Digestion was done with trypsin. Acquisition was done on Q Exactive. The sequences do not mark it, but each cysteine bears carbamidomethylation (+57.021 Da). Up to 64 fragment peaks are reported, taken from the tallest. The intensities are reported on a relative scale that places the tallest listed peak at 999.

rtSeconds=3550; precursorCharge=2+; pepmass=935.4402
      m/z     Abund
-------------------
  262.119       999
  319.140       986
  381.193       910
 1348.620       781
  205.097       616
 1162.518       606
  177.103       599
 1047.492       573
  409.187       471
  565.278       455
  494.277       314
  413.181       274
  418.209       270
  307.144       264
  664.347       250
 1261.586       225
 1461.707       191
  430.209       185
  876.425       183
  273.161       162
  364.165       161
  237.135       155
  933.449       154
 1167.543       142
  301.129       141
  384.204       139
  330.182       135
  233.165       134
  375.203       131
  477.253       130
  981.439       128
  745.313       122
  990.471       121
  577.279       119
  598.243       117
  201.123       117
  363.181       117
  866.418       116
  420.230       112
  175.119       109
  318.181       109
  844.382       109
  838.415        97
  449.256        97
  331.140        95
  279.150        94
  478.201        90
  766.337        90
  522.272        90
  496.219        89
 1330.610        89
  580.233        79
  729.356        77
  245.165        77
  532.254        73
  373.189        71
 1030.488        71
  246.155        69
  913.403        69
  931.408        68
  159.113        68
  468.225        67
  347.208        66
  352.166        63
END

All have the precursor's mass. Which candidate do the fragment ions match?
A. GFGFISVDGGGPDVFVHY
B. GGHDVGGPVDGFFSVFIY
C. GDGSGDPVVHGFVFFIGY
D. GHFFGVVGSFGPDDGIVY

Candidate A: GFGFISVDGGGPDVFVHY.

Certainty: confident, 99%
Peak identities:
177.10 a2+
201.12 int. IS
205.10 b2+
237.14 int. VH
262.12 b3+
301.13 y2-H2O+
318.18 int. GFI
319.14 y2+
352.17 int. FGF
381.19 a4+
384.20 int. FVH
409.19 b4+
418.21 y3+
494.28 a5+
522.27 b5+
565.28 y4+
664.35 y5+
876.43 y7+
933.45 y8+
990.47 y9+
1047.49 y10+
1162.52 y11+
1261.59 y12+
1330.61 y13-H2O+
1348.62 y13+
1461.71 y14+